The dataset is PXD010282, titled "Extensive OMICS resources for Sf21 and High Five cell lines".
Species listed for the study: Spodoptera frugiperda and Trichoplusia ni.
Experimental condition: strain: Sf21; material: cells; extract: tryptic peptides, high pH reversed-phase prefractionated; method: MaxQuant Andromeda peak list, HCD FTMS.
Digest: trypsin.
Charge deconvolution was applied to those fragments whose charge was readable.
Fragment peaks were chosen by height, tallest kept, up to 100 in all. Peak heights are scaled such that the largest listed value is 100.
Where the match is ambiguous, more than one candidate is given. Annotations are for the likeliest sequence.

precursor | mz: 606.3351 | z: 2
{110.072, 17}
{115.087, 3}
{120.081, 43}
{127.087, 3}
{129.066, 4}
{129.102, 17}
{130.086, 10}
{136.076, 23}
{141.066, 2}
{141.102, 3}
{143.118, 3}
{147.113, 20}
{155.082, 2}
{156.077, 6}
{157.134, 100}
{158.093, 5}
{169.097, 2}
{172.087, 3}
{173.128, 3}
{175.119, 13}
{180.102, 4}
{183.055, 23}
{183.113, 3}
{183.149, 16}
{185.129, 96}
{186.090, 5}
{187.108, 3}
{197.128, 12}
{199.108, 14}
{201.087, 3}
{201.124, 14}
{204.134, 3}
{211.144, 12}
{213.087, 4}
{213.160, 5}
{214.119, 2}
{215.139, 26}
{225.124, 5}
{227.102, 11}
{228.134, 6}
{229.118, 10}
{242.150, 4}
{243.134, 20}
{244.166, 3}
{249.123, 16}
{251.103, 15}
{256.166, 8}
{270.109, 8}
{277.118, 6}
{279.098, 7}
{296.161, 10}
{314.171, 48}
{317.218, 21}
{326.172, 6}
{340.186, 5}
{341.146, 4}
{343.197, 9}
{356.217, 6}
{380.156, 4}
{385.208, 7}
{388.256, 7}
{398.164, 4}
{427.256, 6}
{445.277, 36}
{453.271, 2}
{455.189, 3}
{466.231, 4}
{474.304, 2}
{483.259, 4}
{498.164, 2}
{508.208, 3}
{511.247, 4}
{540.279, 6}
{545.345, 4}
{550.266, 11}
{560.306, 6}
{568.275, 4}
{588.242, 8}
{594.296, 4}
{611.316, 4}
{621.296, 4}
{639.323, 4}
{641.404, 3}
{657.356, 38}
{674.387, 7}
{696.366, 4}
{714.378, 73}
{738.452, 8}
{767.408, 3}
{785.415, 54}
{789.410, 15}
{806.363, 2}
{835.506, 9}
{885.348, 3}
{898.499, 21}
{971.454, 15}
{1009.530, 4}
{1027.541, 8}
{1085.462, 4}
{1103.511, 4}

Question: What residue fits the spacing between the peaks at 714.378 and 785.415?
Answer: Gap 71.037: alanine (A), residue mass 71.037.

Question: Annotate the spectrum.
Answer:
127.09  int(GP-CO)
129.07  int(AG)
129.10  y1-H2O
130.09  y1-NH3
147.11  y1
155.08  int(GP)
157.13  a2
185.13  b2
213.09  int(PD)
215.14  int(LE-CO)
225.12  int(LE-H2O)
242.15  int(LAG)
243.13  int(LE)
270.11  int(GPD)
296.16  b3-H2O
314.17  b3
317.22  y3
341.15  int(AGPD)
356.22  int(LEL)
388.26  y4
398.16  int(PDGAG)
427.26  b4
445.28  y5
560.31  y6
657.36  y7
696.37  y8-H2O
714.38  y8
785.42  y9
898.50  y10
1009.53  y11-H2O
1027.54  y11

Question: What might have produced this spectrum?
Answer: ALELAGPDGAGLK
How sure: almost certain, 99%
Other contenders: none in contention

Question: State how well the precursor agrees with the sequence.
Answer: The mass error is -0.1 ppm, as the calculated m/z is 606.3352.